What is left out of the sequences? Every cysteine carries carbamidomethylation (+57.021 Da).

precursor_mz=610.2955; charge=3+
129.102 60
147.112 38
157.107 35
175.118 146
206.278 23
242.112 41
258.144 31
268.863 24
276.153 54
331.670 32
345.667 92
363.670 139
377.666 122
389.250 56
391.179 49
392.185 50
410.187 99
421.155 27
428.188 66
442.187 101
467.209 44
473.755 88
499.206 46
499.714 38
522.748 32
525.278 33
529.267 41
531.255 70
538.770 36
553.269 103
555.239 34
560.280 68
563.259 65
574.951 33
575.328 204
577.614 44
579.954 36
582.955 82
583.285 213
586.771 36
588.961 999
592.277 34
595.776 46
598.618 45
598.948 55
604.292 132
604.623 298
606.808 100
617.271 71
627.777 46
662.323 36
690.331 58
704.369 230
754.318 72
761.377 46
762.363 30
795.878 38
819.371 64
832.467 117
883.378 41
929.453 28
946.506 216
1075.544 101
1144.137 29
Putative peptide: RSPM[Oxidation]EHENKEWTLR (very high)
Explained intensity: 65%
Observed mass: 1827.865 Da
Residues the ladder does not order: R1-E5, T12-L13
Fragment annotation:
175.118 → y1
389.250 → y3
575.328 → y4
704.369 → y5
832.467 → y6
946.506 → y7
473.755 → y7^2
1075.544 → y8
606.808 → y9^2
617.271 → b5
754.318 → b6
377.666 → b6^2
883.378 → b7
442.187 → b7^2
499.206 → b8^2
563.259 → b9^2
627.777 → b10^2
157.107 → y1-H2O
529.267 → y8-H2O^2
662.323 → y10-H2O^2
553.269 → b5-CH4SO
690.331 → b6-CH4SO
819.371 → b13-NH3^2
588.961 → prec-CH4SO^3
604.292 → prec-H2O^3
604.623 → prec-NH3^3
258.144 → internal KE

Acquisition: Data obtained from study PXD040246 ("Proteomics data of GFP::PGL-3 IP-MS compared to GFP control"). The sample analysed here came from Caenorhabditis elegans. Sample details: material: embryos; treatment: heat stress (26 °C); extract: GFP-Trap immunoprecipitation. Enzyme used for proteolysis: trypsin. The instrument was Orbitrap Exploris 480, and the fragmentation method was HCD.